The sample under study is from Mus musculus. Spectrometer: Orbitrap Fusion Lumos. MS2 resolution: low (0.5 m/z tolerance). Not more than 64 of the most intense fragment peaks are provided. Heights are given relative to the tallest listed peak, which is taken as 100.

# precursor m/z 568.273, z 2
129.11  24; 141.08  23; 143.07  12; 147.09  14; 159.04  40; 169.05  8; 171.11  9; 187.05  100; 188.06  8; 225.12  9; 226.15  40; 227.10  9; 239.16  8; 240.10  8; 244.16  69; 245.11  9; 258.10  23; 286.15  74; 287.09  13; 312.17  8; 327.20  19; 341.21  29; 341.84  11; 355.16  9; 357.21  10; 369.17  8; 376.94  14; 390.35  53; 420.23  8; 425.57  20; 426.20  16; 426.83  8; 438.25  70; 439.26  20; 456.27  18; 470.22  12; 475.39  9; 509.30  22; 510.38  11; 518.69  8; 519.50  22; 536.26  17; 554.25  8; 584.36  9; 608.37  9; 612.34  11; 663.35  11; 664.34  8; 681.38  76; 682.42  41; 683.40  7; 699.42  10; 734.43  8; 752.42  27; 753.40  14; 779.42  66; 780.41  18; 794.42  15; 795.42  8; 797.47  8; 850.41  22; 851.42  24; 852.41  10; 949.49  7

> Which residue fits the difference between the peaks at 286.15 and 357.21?
They sit 71.06 apart, and that matches alanine (A) (residue mass 71.04).

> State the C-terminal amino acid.
Lysine, K.

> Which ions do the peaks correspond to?
y1+ +K 147.09
y2+ +P 244.16
y4+ +ET[+79.9663] 554.25
y5++ +K 341.84
y6+ +P 779.42
y6++ 390.35
y7+ +A 850.41
y8+ +V 949.49
y8++ 475.39
b2+ +GE 187.05
b3+ +V 286.15
b4+ +A 357.21
y1-H2O+ 129.11
y2-H2O+ 226.15
y3-H3PO4+ 327.20
y4-H3PO4+ 456.27
y4-H2O+ 536.26
y5-H3PO4+ 584.36
y6-H3PO4+ 681.38
y7-H3PO4+ 752.42
y8-H3PO4+ 851.42
b2-H2O+ 169.05
b8-H3PO4+ 794.42
a2+ 159.04
a3+ 258.10
precursor-H3PO4++ 519.50
y7-H3PO4+ 13C 753.40
y6+ 13C 780.41
b8-H3PO4+ 13C 795.42
y8-H3PO4+ 13C 852.41

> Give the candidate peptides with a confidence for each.
GEVAPKET[+79.9663]PK - high

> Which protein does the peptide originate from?
MARCKS-related protein (Marcksl1, P28667), residues 78 to 87.